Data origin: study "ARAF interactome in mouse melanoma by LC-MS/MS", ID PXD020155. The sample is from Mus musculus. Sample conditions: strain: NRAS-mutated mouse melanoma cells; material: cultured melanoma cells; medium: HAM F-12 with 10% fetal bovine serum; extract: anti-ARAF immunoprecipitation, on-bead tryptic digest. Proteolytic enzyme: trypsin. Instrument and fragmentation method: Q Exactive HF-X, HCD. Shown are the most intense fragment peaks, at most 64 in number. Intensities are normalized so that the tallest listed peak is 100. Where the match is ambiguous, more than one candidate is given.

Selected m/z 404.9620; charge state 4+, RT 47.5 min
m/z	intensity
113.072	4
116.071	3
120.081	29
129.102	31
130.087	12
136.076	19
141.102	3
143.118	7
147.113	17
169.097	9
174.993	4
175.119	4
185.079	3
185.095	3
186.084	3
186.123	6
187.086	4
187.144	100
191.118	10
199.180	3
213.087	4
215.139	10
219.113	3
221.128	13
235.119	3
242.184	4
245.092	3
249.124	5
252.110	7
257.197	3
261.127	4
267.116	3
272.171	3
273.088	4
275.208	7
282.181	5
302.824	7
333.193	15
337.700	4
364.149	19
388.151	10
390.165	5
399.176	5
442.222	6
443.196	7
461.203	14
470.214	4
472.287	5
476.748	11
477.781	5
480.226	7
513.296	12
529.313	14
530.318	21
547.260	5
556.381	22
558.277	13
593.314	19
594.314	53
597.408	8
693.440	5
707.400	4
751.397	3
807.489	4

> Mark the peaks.
147.11 is y1 +K; 275.21 is y2 +K; 556.38 is y5 +PAI; 693.44 is y6 +H; 807.49 is y7 +N; 477.78 is y8^2 +F; 513.30 is y9^2 +A; 249.12 is b2 +TF; 364.15 is b3 +D; 461.20 is b4 +P; 129.10 is y1-H2O; 130.09 is y1-NH3; 257.20 is y2-H2O; 443.20 is b4-H2O; 221.13 is a2; 282.18 is internal-PAI; 399.18 is internal-FNH; 470.21 is internal-AFNH; 120.08 is imm F

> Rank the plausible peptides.
TFDPMAFNHPAIKK [99%]

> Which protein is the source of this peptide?
YEATS domain-containing protein 2 (Yeats2, Q3TUF7), residues 101 to 114.